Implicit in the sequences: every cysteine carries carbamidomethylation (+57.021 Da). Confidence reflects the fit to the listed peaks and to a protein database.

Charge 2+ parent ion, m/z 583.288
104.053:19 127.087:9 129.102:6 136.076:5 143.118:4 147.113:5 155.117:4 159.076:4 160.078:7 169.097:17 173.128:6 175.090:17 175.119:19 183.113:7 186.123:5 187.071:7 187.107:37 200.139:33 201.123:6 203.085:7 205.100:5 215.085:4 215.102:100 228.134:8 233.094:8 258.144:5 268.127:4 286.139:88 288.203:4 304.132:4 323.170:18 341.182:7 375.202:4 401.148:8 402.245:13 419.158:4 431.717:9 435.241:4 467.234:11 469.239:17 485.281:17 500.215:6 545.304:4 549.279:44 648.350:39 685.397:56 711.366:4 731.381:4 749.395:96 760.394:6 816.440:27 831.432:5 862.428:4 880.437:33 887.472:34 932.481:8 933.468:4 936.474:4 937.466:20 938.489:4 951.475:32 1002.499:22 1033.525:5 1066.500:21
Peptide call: VDAMTVM(ox)NIR (confidence 99%)
Modified residues: oxidation on M7
Theoretical neutral mass: 1164.5631 Da
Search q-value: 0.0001
Order not shown by the fragments: none
Annotated peaks:
- 104.053: imm M
- 159.076: internal DA-CO
- 173.128: internal TV-CO
- 175.090: internal AM-CO
- 175.119: y(1)
- 183.113: internal TV-H2O
- 187.071: internal DA
- 187.107: a(2)
- 200.139: internal NI-CO
- 201.123: internal TV
- 203.085: internal AM
- 205.100: internal MT-CO
- 215.085: internal MT-H2O
- 215.102: b(2)
- 228.134: internal NI
- 233.094: internal MT
- 258.144: a(3)
- 268.127: b(3)-H2O
- 286.139: b(3)
- 288.203: y(2)
- 304.132: internal AMT
- 375.202: y(6)(2+)
- 402.245: y(3)
- 419.158: internal DAMT
- 431.717: y(7)-H2O(2+)
- 467.234: y(8)-H2O(2+)
- 485.281: y(4)-CH4SO
- 500.215: b(5)-H2O
- 549.279: y(4)
- 648.350: y(5)
- 685.397: y(6)-CH4SO
- 731.381: y(6)-H2O
- 749.395: y(6)
- 816.440: y(7)-CH4SO
- 862.428: y(7)-H2O
- 880.437: y(7)
- 887.472: y(8)-CH4SO
- 933.468: y(8)-H2O
- 951.475: y(8)
- 1002.499: y(9)-CH4SO
- 1066.500: y(9)

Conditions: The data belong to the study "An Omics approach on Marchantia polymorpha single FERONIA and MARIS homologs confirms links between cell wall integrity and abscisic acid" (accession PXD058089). Organism(s): Marchantia polymorpha. The sample: run type: fraction series; material: thallus with rhizoids; pooled conditions: Tak-1, Tak-2, Mpfer-1, Mpmri-1; extract: strong cation exchange fractionation; fraction: SCX fraction 5. Protease used: trypsin. Data were collected with HCD fragmentation on Q Exactive Plus.